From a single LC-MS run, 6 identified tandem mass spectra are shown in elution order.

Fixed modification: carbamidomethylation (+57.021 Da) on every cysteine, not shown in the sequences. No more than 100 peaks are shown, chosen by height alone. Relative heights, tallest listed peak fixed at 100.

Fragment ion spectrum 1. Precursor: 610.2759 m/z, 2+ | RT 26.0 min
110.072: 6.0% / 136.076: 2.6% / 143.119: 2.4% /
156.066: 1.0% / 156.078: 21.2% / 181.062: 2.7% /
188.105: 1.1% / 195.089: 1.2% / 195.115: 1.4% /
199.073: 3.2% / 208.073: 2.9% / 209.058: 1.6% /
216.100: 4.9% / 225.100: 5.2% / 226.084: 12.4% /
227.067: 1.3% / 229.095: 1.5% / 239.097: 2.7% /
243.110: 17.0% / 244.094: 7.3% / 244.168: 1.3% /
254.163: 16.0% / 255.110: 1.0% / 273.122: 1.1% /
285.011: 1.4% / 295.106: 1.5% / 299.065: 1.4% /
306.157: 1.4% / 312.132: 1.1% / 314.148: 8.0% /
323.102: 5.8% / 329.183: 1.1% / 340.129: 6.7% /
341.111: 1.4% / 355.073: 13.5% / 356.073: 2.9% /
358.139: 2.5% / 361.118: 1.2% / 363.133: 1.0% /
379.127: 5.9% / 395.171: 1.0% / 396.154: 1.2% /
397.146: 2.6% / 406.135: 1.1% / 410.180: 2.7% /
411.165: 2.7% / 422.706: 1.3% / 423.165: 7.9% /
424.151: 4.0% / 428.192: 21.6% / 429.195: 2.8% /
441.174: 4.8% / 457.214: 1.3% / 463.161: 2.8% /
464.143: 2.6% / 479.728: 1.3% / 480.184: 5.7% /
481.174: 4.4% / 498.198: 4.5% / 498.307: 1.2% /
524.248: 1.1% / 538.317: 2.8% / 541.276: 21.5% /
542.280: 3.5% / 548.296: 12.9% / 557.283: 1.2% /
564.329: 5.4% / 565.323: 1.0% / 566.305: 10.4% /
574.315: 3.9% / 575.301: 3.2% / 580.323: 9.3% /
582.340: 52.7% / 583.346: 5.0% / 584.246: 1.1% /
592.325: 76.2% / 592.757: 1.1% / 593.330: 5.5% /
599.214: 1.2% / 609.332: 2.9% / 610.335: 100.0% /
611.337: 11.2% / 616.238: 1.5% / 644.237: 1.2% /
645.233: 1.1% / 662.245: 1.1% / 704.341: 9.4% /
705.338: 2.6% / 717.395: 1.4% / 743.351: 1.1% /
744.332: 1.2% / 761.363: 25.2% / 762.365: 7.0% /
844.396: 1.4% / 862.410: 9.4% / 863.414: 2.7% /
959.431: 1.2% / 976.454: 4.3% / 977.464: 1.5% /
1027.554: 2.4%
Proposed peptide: ENNTGYINASH [99%]
Modifications: none | Elemental formula: C50H74N16O20 | Measured neutral mass: 1218.537 Da
Marked peaks:
mz,ion
110.072,imm. H
136.076,imm. Y
156.078,y1
216.100,a2
225.100,y2-18
226.084,b2-18
227.067,b2-17
229.095,int NN
243.110,y2
244.094,b2
255.110,int NTG-18
273.122,int NTG
314.148,y3
340.129,b3-18
341.111,b3-17
358.139,b3
410.180,y4-18
411.165,y4-17
422.706,y8-18^2
428.192,y4
429.195,y4+i
441.174,b4-18
479.728,y9-18^2
498.198,b5-18
524.248,y5-17
541.276,y5
542.280,y5+i
662.245,b6-17
704.341,y6
743.351,y7-18
744.332,y7-17
761.363,y7
762.365,y7+i
844.396,y8-18
862.410,y8
863.414,y8+i
959.431,b9-18
976.454,y9
977.464,y9+i

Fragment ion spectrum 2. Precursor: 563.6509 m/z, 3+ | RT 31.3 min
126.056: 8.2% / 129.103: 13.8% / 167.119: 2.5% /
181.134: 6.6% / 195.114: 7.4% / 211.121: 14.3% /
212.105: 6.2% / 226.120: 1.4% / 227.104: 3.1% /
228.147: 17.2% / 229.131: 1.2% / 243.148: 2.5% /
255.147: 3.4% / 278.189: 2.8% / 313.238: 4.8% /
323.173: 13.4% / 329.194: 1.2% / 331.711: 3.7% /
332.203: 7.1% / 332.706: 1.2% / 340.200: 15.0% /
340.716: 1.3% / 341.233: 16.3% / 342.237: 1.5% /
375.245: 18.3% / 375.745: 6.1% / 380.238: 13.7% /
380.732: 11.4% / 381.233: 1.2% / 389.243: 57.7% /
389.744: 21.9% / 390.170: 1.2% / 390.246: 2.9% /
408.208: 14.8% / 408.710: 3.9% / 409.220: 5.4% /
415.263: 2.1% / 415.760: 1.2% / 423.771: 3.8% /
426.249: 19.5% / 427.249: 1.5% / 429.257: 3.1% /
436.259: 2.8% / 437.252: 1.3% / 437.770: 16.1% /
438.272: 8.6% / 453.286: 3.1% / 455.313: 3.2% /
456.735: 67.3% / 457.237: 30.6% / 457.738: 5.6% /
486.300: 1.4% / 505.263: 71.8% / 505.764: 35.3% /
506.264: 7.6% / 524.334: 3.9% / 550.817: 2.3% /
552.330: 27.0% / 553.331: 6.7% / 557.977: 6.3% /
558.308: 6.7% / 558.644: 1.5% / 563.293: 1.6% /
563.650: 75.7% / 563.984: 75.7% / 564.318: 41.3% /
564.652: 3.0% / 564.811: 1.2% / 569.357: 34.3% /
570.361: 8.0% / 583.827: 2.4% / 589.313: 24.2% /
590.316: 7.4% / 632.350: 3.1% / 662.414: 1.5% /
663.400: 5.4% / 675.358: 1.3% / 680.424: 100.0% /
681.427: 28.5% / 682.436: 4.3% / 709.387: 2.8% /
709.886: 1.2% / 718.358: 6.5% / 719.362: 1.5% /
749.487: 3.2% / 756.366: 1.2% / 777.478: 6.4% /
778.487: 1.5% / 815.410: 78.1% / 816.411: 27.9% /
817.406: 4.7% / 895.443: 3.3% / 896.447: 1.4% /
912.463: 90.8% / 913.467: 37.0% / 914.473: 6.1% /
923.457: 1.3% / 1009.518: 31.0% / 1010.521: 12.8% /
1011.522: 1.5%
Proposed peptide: ARIPNKPPPEYPGPR [99%]
Modifications: none | Elemental formula: C77H121N23O20 | Measured neutral mass: 1687.931 Da
Marked peaks:
mz,ion
167.119,int PP-28
195.114,int PP
211.121,b2-17
212.105,int PN
227.104,int PE
228.147,b2
243.148,int NK
255.147,y2-17
313.238,a3
329.194,y3
331.711,b6-18^2
332.203,b6-17^2
332.706,b6-17^2+i
340.200,int PNK
340.716,b6^2
341.233,b3
342.237,b3+i
380.238,b7-18^2
380.732,b7-17^2
381.233,b7-17^2+i
389.243,b7^2
389.744,b7^2+i
390.170,int PEY
390.246,b7^2+2i
408.208,y7^2
408.710,y7^2+i
409.220,y4-17
426.249,y4
427.249,y4+i
429.257,b8-17^2
437.252,int PNKP
437.770,b8^2
438.272,b8^2+i
453.286,int IPNK
456.735,y8^2
457.237,y8^2+i
457.738,y8^2+2i
486.300,b9^2
505.263,y9^2
505.764,y9^2+i
506.264,y9^2+2i
524.334,a5
550.817,b10^2
552.330,b5
553.331,b5+i
557.977,precursor-17^3
558.308,precursor-17^3+i
558.644,precursor-17^3+2i
563.650,precursor^3
563.984,precursor^3+i
564.318,precursor^3+2i
564.652,precursor^3+3i
589.313,y5
590.316,y5+i
632.350,b11^2
662.414,b6-18
663.400,b6-17
680.424,b6
681.427,b6+i
682.436,b6+2i
709.387,b13^2
709.886,b13^2+i
718.358,y6
719.362,y6+i
749.487,a7
777.478,b7
778.487,b7+i
815.410,y7
816.411,y7+i
895.443,y8-17
896.447,y8-17+i
912.463,y8
913.467,y8+i
914.473,y8+2i
1009.518,y9
1010.521,y9+i
1011.522,y9+2i

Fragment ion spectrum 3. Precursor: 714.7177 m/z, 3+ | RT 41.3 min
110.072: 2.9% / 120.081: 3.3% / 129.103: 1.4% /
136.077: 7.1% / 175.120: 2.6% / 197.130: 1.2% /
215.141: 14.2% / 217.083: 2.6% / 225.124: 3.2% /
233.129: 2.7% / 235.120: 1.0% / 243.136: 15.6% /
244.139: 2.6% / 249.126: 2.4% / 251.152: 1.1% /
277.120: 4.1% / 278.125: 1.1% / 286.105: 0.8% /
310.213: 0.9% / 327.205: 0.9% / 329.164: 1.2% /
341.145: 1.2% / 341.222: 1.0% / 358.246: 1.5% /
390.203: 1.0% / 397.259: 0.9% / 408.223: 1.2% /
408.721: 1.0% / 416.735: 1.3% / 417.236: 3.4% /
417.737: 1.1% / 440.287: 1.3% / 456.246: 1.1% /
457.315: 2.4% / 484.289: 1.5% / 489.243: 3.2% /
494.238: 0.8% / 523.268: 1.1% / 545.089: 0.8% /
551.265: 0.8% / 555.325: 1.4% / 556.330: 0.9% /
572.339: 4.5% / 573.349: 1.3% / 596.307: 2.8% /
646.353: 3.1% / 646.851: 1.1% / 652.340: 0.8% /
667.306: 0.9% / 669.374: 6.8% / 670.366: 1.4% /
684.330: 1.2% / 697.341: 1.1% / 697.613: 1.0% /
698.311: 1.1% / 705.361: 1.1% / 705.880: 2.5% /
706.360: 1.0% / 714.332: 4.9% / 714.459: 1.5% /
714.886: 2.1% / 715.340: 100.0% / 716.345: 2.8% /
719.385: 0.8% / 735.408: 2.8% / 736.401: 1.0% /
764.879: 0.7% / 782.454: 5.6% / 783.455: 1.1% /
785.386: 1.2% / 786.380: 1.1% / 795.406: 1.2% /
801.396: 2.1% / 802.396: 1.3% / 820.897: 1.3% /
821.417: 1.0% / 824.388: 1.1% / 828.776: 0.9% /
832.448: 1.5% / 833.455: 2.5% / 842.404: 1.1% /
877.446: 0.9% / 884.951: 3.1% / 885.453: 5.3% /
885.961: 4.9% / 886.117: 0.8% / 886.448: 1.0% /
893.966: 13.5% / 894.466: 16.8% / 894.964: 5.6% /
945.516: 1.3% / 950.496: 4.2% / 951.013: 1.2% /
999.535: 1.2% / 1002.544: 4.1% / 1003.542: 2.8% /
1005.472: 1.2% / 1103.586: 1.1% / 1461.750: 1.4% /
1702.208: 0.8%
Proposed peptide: ELIPTKENNTGYINASHIK [99%]
Modifications: none | Elemental formula: C94H152N26O31 | Measured neutral mass: 2141.131 Da
Marked peaks:
mz,ion
110.072,imm. H
129.103,y1-18
136.077,imm. Y
215.141,a2
225.124,b2-18
243.136,b2
244.139,b2+i
251.152,int HI
327.205,int PTK
397.259,y3
440.287,int IPTK
456.246,int PTKE
484.289,y4
555.325,y5
556.330,y5+i
596.307,y16^3
652.340,y6-17
669.374,y6
684.330,int PTKENN
782.454,y7
783.455,y7+i
785.386,b14-18^2
786.380,y14-17^2
821.417,b15-17^2
884.951,y16-18^2
885.453,y16-17^2
885.961,y16-17^2+i
893.966,y16^2
894.466,y16^2+i
894.964,y16^2+2i
945.516,y8
950.496,y17^2
1002.544,y9
1003.542,y9+i
1103.586,y10

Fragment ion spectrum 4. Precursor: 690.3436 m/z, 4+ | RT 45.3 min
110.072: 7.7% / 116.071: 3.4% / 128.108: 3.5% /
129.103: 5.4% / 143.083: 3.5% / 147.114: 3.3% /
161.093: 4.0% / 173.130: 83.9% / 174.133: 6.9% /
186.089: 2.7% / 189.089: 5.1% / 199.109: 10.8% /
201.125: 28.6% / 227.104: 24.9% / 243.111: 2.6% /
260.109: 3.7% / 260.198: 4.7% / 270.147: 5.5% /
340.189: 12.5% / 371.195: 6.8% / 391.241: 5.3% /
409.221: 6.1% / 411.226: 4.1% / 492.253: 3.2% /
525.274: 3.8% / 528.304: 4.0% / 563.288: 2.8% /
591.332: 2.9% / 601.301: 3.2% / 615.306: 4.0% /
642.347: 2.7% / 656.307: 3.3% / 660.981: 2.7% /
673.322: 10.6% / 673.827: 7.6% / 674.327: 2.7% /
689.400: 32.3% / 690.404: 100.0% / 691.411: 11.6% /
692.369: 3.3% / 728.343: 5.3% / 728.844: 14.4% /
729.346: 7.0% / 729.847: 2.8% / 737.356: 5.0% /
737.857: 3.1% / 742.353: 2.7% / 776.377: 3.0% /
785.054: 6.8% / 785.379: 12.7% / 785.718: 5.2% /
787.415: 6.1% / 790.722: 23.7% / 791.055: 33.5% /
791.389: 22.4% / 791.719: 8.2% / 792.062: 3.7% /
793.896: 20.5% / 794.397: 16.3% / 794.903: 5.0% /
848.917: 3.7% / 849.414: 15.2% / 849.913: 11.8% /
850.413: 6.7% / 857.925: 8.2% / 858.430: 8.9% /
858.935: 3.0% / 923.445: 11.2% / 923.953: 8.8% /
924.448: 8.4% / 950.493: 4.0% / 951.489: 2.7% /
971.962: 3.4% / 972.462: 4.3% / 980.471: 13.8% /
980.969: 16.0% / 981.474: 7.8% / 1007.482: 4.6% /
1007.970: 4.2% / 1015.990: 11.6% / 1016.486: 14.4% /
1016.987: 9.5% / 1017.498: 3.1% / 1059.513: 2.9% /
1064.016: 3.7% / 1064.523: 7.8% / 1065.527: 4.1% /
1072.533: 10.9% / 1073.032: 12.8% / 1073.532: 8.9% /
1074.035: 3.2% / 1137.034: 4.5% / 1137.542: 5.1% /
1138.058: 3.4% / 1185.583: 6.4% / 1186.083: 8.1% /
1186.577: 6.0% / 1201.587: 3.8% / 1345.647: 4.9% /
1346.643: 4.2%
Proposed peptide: TVSTPELANMQLQGSHNYSTAHMLK [99%]
Modifications: none | Elemental formula: C117H188N34O39S2 | Measured neutral mass: 2757.345 Da
Marked peaks:
mz,ion
110.072,imm. H
129.103,y1-18
147.114,y1
161.093,int ST-28
173.130,a2
174.133,a2+i
186.089,int AN
189.089,int ST
199.109,int TP
201.125,b2
227.104,int PE
260.109,int MQ
260.198,y2
270.147,b3-18
340.189,int PEL
371.195,b4-18
391.241,y3
411.226,int PELA
525.274,int PELAN
528.304,y4
601.301,y10^2
615.306,b6
656.307,int PELANM
673.322,y12^2
673.827,y12^2+i
674.327,y12^2+2i
728.343,y13-18^2
728.844,y13-17^2
729.346,y13-17^2+i
729.847,y13-17^2+2i
737.356,y13^2
737.857,y13^2+i
785.379,y14-17^2
787.415,y7
790.722,y21^3
791.055,y21^3+i
791.389,y21^3+2i
791.719,y21^3+3i
793.896,y14^2
794.397,y14^2+i
794.903,y14^2+2i
848.917,y15-18^2
849.414,y15-17^2
849.913,y15-17^2+i
850.413,y15-17^2+2i
857.925,y15^2
858.430,y15^2+i
858.935,y15^2+2i
923.445,y16^2
923.953,y16^2+i
924.448,y16^2+2i
950.493,y8
951.489,y8+i
971.962,y17-17^2
972.462,y17-17^2+i
980.471,y17^2
980.969,y17^2+i
981.474,y17^2+2i
1007.482,y18-17^2
1015.990,y18^2
1016.486,y18^2+i
1016.987,y18^2+2i
1064.016,y19-17^2
1064.523,y9
1065.527,y9+i
1072.533,y19^2
1073.032,y19^2+i
1073.532,y19^2+2i
1074.035,y19^2+3i
1137.034,y20^2
1137.542,y20^2+i
1185.583,y21^2
1186.083,y21^2+i
1186.577,y21^2+2i
1201.587,y10
1345.647,y12
1346.643,y12+i

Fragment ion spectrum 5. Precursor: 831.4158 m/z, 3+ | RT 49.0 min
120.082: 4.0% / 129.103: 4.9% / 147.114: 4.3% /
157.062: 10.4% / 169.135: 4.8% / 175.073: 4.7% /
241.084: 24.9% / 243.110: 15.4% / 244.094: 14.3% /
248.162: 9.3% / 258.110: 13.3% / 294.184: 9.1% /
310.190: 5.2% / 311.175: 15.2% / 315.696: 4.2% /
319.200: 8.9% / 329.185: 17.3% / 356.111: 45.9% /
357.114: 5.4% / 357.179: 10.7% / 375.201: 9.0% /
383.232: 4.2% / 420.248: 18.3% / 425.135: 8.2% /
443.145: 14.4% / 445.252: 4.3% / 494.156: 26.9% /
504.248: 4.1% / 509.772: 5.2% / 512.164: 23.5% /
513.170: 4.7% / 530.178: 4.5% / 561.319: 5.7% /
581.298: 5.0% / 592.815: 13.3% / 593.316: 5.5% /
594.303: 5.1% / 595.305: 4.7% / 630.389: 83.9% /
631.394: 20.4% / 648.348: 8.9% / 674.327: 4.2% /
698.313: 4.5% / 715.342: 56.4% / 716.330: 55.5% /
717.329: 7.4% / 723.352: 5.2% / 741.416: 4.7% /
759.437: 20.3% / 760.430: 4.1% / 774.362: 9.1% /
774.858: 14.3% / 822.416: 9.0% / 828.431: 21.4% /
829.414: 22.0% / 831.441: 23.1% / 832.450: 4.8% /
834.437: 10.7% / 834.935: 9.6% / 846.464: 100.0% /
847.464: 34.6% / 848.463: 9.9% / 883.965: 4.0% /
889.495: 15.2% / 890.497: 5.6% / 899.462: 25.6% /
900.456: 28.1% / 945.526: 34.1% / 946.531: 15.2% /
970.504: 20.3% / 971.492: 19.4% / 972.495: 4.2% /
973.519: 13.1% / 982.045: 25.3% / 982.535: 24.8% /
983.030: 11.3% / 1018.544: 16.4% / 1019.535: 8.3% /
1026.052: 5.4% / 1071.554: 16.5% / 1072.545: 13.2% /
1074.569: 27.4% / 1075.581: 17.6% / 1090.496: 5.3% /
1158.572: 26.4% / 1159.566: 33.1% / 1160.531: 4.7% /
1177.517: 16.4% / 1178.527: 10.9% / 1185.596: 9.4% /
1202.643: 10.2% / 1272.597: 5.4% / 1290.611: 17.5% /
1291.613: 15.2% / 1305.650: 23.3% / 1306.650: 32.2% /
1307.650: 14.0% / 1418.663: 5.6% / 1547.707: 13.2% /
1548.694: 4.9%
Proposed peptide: [Gln->pyro-Glu]-QEDSSPVVHQSLQEVSEPLTATK [99%]
Modifications: cyclisation to pyroglutamate on the N-terminus | Elemental formula: C106H170N28O41 | Measured neutral mass: 2491.226 Da
Marked peaks:
mz,ion
129.103,y1-18
147.114,y1
157.062,int SS-18
175.073,int SS
241.084,b2
248.162,y2
258.110,int QE
311.175,int QSL-18
315.696,y6^2
319.200,y3
329.185,int QSL
356.111,b3
357.114,b3+i
357.179,int QEV
383.232,int SPVV
420.248,y4
425.135,b4-18
443.145,b4
512.164,b5-18
513.170,b5-18+i
530.178,b5
561.319,int PVVHQ
592.815,y11-18^2
593.316,y11-18^2+i
630.389,y6
631.394,y6+i
648.348,int PVVHQS
741.416,y7-18
759.437,y7
774.362,b14^2
774.858,b14^2+i
834.437,y15^2
834.935,y15^2+i
846.464,y8
847.464,y8+i
848.463,y8+2i
883.965,y16^2
945.526,y9
946.531,y9+i
973.519,y18-17^2
982.045,y18^2
1074.569,y10
1075.581,y10+i
1090.496,b10
1177.517,b11
1178.527,b11+i
1185.596,y11-17
1202.643,y11
1272.597,b12-18
1290.611,b12
1291.613,b12+i
1418.663,b13
1547.707,b14

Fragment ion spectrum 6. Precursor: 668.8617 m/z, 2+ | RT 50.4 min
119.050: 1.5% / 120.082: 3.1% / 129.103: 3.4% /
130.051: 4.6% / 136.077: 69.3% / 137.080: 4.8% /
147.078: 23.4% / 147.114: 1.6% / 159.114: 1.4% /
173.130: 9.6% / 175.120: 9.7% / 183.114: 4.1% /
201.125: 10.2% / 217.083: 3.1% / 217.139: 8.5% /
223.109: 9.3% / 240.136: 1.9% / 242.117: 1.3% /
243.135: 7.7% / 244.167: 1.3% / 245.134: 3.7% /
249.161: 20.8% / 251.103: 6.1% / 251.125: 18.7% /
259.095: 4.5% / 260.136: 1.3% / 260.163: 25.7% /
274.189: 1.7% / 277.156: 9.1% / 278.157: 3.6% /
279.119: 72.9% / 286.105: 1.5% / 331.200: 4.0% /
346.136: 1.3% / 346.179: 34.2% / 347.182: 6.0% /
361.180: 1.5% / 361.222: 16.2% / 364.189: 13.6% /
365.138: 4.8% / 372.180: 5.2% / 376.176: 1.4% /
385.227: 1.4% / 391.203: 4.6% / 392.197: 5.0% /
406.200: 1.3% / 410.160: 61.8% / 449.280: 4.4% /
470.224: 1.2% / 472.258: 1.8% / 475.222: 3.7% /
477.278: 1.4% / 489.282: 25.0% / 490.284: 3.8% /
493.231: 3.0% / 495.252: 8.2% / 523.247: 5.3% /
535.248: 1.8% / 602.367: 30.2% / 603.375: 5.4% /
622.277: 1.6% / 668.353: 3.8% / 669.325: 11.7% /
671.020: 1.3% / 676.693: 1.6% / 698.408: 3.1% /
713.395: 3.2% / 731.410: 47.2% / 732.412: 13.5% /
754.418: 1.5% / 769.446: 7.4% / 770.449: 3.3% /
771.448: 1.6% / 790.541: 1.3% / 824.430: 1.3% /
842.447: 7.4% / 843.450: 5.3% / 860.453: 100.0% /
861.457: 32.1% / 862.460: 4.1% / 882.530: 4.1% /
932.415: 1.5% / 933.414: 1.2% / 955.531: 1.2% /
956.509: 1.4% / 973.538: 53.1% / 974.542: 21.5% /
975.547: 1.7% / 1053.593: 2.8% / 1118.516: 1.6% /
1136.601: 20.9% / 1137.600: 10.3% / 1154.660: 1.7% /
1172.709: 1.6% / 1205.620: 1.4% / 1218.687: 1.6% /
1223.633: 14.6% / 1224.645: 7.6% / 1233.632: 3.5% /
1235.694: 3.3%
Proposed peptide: LSYLEEIQSVR [99%]
Modifications: none | Elemental formula: C59H97N15O20 | Measured neutral mass: 1335.709 Da
Marked peaks:
mz,ion
136.077,imm. Y
137.080,imm. Y+i
173.130,a2
175.120,y1
183.114,b2-18
201.125,b2
223.109,int SY-28
243.135,int LE
249.161,int YL-28
251.103,int SY
259.095,int EE
274.189,y2
277.156,int YL
278.157,int YL+i
346.179,b3-18
347.182,b3-18+i
361.222,y3
364.189,b3
372.180,int LEE
406.200,int YLE
449.280,a4
472.258,y4-17
477.278,b4
489.282,y4
490.284,y4+i
493.231,int SYLE
602.367,y5
603.375,y5+i
713.395,y6-18
731.410,y6
732.412,y6+i
842.447,y7-18
843.450,y7-18+i
860.453,y7
861.457,y7+i
862.460,y7+2i
955.531,y8-18
956.509,y8-17
973.538,y8
974.542,y8+i
975.547,y8+2i
1136.601,y9
1137.600,y9+i
1205.620,y10-18
1223.633,y10
1224.645,y10+i

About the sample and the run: The specimen is from Homo sapiens. Ions fragmented via HCD.